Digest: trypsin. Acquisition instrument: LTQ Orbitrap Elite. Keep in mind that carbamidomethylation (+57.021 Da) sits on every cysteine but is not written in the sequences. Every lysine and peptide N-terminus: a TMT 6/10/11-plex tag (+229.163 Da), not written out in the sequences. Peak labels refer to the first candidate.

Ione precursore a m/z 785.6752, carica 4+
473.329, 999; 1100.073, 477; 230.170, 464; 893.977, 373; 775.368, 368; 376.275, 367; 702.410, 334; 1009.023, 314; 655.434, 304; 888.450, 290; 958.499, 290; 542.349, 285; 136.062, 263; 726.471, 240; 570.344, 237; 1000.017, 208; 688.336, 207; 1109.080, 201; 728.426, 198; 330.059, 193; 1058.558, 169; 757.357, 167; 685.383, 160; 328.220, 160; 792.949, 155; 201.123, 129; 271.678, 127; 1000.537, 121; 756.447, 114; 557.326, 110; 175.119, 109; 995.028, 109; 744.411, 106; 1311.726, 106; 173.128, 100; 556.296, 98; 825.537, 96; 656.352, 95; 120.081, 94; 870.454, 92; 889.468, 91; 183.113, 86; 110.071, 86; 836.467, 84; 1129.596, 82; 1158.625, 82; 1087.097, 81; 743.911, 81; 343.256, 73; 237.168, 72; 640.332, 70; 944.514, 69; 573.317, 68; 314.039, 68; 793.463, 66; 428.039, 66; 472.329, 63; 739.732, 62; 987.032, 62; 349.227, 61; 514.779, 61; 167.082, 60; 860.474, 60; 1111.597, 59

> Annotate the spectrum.
173.128 internal SL-CO, 183.113 internal SL-H2O, 201.123 internal SL, 230.170 intact tag, 237.168 y2++, 271.678 y3-H3PO4++, 328.220 y4-H3PO4++, 376.275 y1, 473.329 y2, 542.349 y3-H3PO4, 640.332 y3, 655.434 y4-H3PO4, 688.336 b4, 726.471 y5-H3PO4, 728.426 b9++, 757.357 b5-H2O, 775.368 b5, 792.949 b10++, 825.537 y6-H3PO4, 836.467 b11++, 888.450 b6, 893.977 b12++, 958.499 b13++, 1000.017 b14-H2O++, 1009.023 b14++, 1058.558 b15++, 1100.073 b16-H2O++, 1109.080 b16++, 1158.625 b17++

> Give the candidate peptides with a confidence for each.
DVEDSLPIKESDETVTVALS[Phospho]PK, 99%